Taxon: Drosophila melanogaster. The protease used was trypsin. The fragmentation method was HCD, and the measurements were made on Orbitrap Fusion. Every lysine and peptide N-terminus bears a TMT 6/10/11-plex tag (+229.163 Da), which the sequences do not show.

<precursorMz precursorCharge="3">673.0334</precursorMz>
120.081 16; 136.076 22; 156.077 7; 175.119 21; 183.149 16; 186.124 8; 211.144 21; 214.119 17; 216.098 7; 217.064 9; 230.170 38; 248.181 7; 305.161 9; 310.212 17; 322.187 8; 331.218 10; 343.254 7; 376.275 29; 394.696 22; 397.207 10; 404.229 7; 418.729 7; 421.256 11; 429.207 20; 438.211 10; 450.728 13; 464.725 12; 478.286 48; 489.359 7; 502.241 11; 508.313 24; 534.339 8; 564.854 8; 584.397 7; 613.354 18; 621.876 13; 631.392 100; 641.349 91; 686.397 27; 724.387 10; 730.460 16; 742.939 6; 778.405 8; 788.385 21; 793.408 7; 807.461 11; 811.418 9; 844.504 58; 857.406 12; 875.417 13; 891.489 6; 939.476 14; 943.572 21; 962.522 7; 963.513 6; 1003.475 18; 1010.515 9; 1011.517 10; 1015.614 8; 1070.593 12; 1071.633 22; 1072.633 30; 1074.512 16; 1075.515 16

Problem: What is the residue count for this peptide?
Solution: 16 residues in total.

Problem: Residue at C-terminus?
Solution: Arginine, R.

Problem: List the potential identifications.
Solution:
1) TFYM(ox)SAGAVNVPIVFR - secure

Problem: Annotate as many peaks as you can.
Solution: 175.119 [y1] | 322.187 [y2] | 421.256 [y3] | 534.339 [y4] | 631.392 [y5] | 730.460 [y6] | 844.504 [y7] | 943.572 [y8] | 1071.633 [y10] | 331.218 [b1] | 478.286 [b2] | 641.349 [b3] | 788.385 [b4] | 875.417 [b5] | 1003.475 [b7] | 1074.512 [b8] | 305.161 [y2-NH3] | 404.229 [y3-NH3] | 724.387 [b4-CH4SO] | 811.418 [b5-CH4SO] | 857.406 [b5-H2O] | 939.476 [b7-CH4SO] | 1010.515 [b8-CH4SO] | 613.354 [a3] | 183.149 [internal PI-CO] | 186.124 [internal VN-CO] | 211.144 [internal PI] | 214.119 [internal VN] | 216.098 [internal SAG] | 310.212 [internal VPI] | 120.081 [immonium F] | 136.076 [immonium Y] | 230.170 [whole tag] | 1011.517 [b8-CH4SO 13C] | 1072.633 [y10 13C] | 1075.515 [b8 13C]

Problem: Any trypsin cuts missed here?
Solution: Zero missed sites.

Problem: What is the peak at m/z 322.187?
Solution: Peak at m/z 322.187, assigned y2: the last 2 residues (FR), charge 1+.

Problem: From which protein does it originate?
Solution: Pyruvate dehydrogenase E1 component subunit beta, mitochondrial (Pdhb, Q7K5K3), residues 126 to 141.

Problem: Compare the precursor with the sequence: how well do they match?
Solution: The computed m/z is 673.0308; the error is therefore +3.9 ppm.